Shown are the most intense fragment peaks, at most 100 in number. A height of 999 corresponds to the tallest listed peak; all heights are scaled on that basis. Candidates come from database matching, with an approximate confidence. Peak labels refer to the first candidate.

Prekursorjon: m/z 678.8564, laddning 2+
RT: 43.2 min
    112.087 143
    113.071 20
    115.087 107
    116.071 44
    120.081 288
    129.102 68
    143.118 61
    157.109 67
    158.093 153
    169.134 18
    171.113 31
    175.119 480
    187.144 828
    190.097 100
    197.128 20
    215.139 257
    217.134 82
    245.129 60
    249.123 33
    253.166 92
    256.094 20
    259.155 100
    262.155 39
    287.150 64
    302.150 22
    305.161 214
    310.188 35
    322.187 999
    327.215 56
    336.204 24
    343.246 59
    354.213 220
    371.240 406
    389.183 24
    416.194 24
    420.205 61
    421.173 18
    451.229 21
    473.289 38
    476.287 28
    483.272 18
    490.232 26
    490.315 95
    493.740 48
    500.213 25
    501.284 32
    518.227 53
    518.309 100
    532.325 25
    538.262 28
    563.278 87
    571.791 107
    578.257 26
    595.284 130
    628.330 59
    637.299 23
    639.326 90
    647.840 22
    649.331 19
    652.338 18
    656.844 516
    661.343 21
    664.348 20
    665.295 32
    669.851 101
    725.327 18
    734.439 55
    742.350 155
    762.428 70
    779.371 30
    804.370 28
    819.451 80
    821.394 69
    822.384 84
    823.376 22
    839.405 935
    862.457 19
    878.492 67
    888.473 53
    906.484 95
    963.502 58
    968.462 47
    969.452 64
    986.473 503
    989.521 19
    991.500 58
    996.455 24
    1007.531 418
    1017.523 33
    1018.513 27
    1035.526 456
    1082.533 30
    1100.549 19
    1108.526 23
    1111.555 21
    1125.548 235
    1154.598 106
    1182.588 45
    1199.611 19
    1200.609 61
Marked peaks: 175.119 -> y1+, 322.187 -> y2+, 451.229 -> y3+, 538.262 -> y4+, 595.284 -> y5+, 742.350 -> y6+, 839.405 -> y7+, 420.205 -> y7++, 986.473 -> y8+, 493.740 -> y8++, 571.791 -> y9++, 628.330 -> y10++, 215.139 -> b2+, 371.240 -> b3+, 518.309 -> b4+, 762.428 -> b6+, 819.451 -> b7+, 906.484 -> b8+, 1035.526 -> b9+, 1182.588 -> b10+, 157.109 -> y1-H2O+, 158.093 -> y1-NH3+, 305.161 -> y2-NH3+, 578.257 -> y5-NH3+, 725.327 -> y6-NH3+, 821.394 -> y7-H2O+, 822.384 -> y7-NH3+, 968.462 -> y8-H2O+, 969.452 -> y8-NH3+, 1125.548 -> y9-NH3+, 563.278 -> y9-NH3++, 197.128 -> b2-H2O+, 354.213 -> b3-NH3+, 501.284 -> b4-NH3+, 888.473 -> b8-H2O+, 1017.523 -> b9-H2O+, 187.144 -> a2+, 343.246 -> a3+, 490.315 -> a4+, 734.439 -> a6+, 878.492 -> a8+, 1007.531 -> a9+, 1154.598 -> a10+, 669.851 -> precursor-H2O++, 217.134 -> int. FP-CO, 245.129 -> int. FP, 302.150 -> int. PFG, 389.183 -> int. PFGS, 421.173 -> int. FGSE, 518.227 -> int. PFGSE, 665.295 -> int. PFGSEF, 112.087 -> R-NH3 immonium, 120.081 -> F immonium
Ranking:
  TIRFPFGSEFR (99%)
PTMs: none; Calculated mass: 1355.6986 Da; Precursor error: -0.3 ppm; Neutral mass: 1355.698 Da; Order taken from the database: none

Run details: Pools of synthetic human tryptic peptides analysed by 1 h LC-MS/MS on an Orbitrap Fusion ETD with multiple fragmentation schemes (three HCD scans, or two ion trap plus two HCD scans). The sample: run type: standard. How were the ions fragmented? By HCD. The sample consists of synthetic peptides.